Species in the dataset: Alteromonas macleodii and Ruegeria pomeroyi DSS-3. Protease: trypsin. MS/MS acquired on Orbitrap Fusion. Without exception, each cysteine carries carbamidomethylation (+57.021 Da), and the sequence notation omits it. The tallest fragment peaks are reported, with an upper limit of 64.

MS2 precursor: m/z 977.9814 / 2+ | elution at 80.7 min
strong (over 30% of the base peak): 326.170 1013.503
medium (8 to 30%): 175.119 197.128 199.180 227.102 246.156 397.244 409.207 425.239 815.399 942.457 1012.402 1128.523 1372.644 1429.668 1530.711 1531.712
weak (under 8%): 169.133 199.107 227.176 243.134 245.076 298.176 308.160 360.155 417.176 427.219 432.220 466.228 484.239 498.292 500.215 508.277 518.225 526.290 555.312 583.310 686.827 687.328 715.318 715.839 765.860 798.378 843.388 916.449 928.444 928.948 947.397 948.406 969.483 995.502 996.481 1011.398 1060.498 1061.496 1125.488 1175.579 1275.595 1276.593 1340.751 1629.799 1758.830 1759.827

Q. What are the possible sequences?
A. {"VPEVTGPFDPTPSAQGEAR": "secure"}

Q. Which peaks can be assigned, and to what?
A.
169.133,a(2)
175.119,y(1)
197.128,b(2)
199.107,int PT
227.102,int PE
246.156,y(2)
298.176,a(3)
308.160,b(3)-H2O
326.170,b(3)
360.155,int PFD
397.244,a(4)
417.176,int GPFD
425.239,b(4)
427.219,int PEVT
432.220,y(4)
484.239,int PEVTG
498.292,a(5)
508.277,b(5)-H2O
526.290,b(5)
555.312,a(6)
583.310,b(6)
686.827,y(13)²⁺
687.328,y(13)²⁺ M+1
765.860,y(15)²⁺
798.378,y(8)-NH3
815.399,y(8)
916.449,y(9)
928.444,y(18)²⁺
928.948,y(18)²⁺ M+1
942.457,b(9)
996.481,y(10)-NH3
1013.503,y(10)
1128.523,y(11)
1275.595,y(12)
1276.593,y(12) M+1
1372.644,y(13)
1429.668,y(14)
1530.711,y(15)
1531.712,y(15) M+1
1629.799,y(16)
1758.830,y(17)
1759.827,y(17) M+1

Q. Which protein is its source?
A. CobN (SPO2863, Q5LPI5, Ruegeria pomeroyi), residues 681 to 699.

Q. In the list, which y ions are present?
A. y1, y2, y4, y8, y9, y10, y11, y12, y13, y14, y15, y16, y17 and y18.